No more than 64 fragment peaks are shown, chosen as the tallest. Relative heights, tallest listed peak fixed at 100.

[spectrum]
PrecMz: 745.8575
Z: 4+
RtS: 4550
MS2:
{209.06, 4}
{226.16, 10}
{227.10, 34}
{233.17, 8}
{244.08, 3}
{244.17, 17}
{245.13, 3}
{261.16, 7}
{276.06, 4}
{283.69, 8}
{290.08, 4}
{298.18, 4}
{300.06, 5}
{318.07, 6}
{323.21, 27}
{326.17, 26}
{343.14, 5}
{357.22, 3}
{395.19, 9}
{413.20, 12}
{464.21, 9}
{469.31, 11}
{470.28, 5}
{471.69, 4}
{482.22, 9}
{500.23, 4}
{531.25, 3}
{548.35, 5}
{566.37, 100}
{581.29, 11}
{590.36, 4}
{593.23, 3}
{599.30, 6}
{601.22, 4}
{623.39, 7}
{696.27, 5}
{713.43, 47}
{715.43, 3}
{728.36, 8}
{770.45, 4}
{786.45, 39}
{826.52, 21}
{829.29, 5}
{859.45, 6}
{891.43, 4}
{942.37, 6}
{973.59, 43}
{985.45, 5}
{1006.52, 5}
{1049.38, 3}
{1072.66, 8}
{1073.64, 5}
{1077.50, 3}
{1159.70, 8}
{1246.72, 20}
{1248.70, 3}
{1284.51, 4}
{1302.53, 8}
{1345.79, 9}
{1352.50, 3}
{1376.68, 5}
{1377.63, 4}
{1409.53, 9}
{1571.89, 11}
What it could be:
- DC[Carbamidomethyl]GC[Carbamidomethyl]K[Carboxymethyl]PC[Carbamidomethyl]IC[Carbamidomethyl]TVPEVSSVFIFPPKPK - likely
Neutral mass: 2979.401 Da
What each peak is:
* 226.16 = y2-H2O
* 227.10 = int PE
* 233.17 = int FI-CO
* 244.17 = y2
* 245.13 = int FP
* 261.16 = int FI
* 276.06 = b2
* 283.69 = y5++
* 298.18 = int TVP
* 323.21 = int PPK
* 326.17 = int VPE
* 357.22 = y6++
* 413.20 = int PEVS
* 469.31 = y4
* 470.28 = int FPPK
* 500.23 = int PEVSS
* 566.37 = y5
* 696.27 = b11-H2O++
* 713.43 = y6
* 786.45 = y14++
* 826.52 = y7
* 973.59 = y8
* 1049.38 = b8
* 1072.66 = y9
* 1159.70 = y10
* 1246.72 = y11
* 1345.79 = y12
* 1409.53 = b11
* 1571.89 = y14

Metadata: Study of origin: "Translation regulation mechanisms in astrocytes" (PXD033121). Material from Mus musculus was analysed. The proteins underwent trypsin digestion. Instrument and fragmentation method: Q Exactive HF, HCD.